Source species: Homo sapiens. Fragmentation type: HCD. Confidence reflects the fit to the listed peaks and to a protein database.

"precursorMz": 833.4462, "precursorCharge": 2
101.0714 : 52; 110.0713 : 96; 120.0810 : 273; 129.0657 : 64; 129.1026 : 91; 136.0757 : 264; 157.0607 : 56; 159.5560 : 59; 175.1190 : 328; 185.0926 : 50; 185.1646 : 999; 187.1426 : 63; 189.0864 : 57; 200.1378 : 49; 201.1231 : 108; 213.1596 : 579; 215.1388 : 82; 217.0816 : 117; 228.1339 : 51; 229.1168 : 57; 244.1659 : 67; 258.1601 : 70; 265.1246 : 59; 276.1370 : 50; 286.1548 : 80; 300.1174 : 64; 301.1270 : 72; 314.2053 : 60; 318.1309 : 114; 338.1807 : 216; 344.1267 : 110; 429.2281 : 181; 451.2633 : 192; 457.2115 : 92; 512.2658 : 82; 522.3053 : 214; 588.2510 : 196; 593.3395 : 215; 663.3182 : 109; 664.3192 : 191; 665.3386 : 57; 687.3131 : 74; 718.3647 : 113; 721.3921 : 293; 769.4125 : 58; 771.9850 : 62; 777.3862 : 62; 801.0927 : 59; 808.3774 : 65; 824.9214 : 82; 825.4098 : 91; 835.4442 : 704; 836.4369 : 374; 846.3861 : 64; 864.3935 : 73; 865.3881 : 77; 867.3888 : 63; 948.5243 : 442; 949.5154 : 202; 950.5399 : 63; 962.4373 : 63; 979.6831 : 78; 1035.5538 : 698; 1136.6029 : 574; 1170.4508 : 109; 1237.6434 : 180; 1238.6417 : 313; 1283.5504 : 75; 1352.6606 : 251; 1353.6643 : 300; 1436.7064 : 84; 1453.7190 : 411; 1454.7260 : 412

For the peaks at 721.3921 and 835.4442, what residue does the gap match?
Observed difference: 114.0521. Matching residue: asparagine (N). Residue mass: 114.0429.

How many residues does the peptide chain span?
15 amino acid residues.

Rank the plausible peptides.
VLTDTTSLNQAALYR
Posterior probability: 99%

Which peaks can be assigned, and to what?
175.1190 y_1 | 338.1807 y_2 | 451.2633 y_3 | 522.3053 y_4 | 593.3395 y_5 | 721.3921 y_6 | 835.4442 y_7 | 948.5243 y_8 | 1035.5538 y_9 | 1136.6029 y_10 | 1237.6434 y_11 | 1352.6606 y_12 | 1453.7190 y_13 | 213.1596 b_2 | 314.2053 b_3 | 429.2281 b_4 | 718.3647 b_7 | 1436.7064 y_13-17 | 512.2658 b_5-18 | 185.1646 a_2 | 824.9214 parent-17^2+ | 187.1426 int. LT-28 | 189.0864 int. TS | 200.1378 int. LN-28 | 201.1231 int. SL | 215.1388 int. LT | 217.0816 int. TD | 228.1339 int. LN | 300.1174 int. TDT-18 | 318.1309 int. TDT | 101.0714 Imm-Q | 136.0757 Imm-Y | 1353.6643 y_12 isotope | 1454.7260 y_13 isotope